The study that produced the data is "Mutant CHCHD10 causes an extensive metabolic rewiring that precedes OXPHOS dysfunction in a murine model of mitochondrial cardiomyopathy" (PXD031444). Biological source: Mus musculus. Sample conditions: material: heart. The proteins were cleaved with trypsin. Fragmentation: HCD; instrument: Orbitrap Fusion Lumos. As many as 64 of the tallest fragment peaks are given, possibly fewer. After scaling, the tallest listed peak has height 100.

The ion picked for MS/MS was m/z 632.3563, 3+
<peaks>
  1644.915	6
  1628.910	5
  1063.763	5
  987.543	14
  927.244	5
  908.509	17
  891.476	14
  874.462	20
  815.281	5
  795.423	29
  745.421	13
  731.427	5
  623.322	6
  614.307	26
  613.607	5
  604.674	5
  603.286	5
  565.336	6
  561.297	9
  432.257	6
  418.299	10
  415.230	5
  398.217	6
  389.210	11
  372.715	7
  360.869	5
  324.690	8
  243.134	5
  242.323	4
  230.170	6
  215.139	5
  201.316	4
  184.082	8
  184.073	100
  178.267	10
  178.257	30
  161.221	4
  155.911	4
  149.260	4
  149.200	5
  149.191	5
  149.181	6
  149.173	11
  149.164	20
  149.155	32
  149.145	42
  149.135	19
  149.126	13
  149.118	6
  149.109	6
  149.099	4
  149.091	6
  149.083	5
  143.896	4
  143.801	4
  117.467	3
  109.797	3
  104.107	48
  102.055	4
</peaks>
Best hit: (+304.21)-LM(+15.99)TEIIELAESGIR, 99%
Chemical formula: C76[13C]7H144N18[15N]2O27S
Calculated mass: 1894.0406 Da
Error: +3.4 ppm
Matched intensity: 20%
Bonds covered: 8 of 13
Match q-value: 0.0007
Organism: Mus musculus
Measured neutral mass: 1894.047 Da
Stretches of unproven order: T3-E4, L8-A9, S11-R14
Peak identities: {"102.055": "immonium E", "415.230": "y4-NH3", "418.299": "b1", "432.257": "y4", "561.297": "y5", "565.336": "b2", "731.427": "b4-CH4SO", "745.421": "y7", "795.423": "b4", "874.462": "y8", "908.509": "b5", "987.543": "y9"}